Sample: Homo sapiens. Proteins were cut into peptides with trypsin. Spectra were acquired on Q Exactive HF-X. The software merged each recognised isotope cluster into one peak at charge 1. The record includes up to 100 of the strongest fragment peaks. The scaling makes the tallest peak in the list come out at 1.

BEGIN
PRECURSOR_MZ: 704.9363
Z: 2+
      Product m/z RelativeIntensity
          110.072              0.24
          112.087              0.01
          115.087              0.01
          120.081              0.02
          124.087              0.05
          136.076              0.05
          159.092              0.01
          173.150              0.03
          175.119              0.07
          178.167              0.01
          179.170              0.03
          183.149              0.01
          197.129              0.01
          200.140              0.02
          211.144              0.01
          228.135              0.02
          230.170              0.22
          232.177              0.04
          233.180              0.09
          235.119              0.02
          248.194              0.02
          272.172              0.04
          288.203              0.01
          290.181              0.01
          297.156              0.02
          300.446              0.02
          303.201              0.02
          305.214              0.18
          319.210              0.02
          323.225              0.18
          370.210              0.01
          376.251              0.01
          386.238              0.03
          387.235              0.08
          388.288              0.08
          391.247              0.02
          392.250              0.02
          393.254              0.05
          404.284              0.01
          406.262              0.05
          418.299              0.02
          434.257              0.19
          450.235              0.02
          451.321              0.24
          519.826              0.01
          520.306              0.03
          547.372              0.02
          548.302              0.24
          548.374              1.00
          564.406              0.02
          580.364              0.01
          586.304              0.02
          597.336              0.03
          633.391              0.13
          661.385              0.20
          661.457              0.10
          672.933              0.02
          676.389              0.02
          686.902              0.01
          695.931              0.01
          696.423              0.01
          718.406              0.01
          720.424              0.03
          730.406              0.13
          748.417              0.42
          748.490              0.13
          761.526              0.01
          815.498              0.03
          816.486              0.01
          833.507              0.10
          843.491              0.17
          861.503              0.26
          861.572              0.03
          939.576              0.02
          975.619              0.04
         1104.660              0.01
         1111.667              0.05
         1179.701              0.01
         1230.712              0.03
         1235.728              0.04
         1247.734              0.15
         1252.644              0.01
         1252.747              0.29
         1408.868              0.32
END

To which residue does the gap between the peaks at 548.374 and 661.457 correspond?
The interval measures 113.083 and matches leucine or isoleucine (L/I), residue mass 113.084.

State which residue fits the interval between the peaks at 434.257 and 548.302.
A gap of 114.045 fits asparagine (N), residue mass 114.043.

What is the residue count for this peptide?
Residue count: 7.

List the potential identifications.
(+304.21)-ENISLPK(+304.21)
How sure: 0.90
Runners-up: (+304.21)-ENISIPK(+304.21) (0.05)
Leucine and isoleucine cannot be told apart here.

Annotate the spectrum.
183.149: LP-CO internal, 200.140: NI-CO internal, 211.144: LP internal, 228.135: NI internal, 305.214: cleaved tag, 406.262: a1, 434.257: b1, 451.321: y1, 520.306: a2, 548.302: b2, 548.374: y2, 633.391: a3, 661.385: b3, 661.457: y3, 695.931: p-H2O++, 696.423: p-NH3++, 720.424: a4, 730.406: b4-H2O, 748.417: b4, 748.490: y4, 833.507: a5, 843.491: b5-H2O, 861.503: b5, 861.572: y5, 975.619: y6, 1408.868: p

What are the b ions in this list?
b1, b2, b3, b4 and b5.

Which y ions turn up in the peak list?
y1, y2, y3, y4, y5 and y6.

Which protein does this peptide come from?
Microtubule-actin cross-linking factor 1, isoforms 1/2/3/4/5 (MACF1, Q9UPN3), residues 2558 to 2564 (other genes whose proteins hold it: 1).

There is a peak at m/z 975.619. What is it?
Identity of m/z 975.619: y6 - the last 6 residues (NISLPK), charge 1+.